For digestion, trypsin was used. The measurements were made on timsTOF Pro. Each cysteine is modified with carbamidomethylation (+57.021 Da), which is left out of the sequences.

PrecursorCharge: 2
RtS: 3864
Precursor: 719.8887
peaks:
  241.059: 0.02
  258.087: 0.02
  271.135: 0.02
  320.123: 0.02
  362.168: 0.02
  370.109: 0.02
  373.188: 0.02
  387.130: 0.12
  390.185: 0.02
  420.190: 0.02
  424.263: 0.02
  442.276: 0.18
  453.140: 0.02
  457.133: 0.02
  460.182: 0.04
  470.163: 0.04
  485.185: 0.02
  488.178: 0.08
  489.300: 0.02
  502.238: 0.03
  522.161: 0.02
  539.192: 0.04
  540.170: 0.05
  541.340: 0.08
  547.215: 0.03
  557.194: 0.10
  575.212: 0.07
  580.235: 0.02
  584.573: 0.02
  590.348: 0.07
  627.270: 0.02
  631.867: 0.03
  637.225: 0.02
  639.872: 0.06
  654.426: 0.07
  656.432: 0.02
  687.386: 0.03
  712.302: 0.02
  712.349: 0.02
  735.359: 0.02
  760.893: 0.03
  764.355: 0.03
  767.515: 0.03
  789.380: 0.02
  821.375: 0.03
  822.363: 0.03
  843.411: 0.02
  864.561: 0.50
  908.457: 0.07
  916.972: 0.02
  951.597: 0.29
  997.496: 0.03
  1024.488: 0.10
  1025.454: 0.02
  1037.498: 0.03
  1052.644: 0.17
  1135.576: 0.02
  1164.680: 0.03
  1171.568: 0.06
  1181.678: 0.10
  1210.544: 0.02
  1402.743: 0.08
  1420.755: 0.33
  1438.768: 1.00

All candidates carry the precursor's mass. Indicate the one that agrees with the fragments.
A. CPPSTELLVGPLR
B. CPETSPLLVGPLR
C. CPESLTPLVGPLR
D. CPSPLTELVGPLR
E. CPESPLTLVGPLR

Answer: B
Matches (b and y ions) = 8 for A, 14 for B, 9 for C, 7 for D and 9 for E.

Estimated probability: 99%
Fragment annotation: 258.087 b2; 387.130 b3; 424.263 y8-NH3++; 442.276 y4; 460.182 a4; 470.163 b4-H2O; 488.178 b4; 541.340 y5; 547.215 a5; 557.194 b5-H2O; 575.212 b5; 639.872 y12++; 654.426 y6; 767.515 y7; 864.561 y8; 951.597 y9; 997.496 b9; 1052.644 y10; 1181.678 y11; 1438.768 parent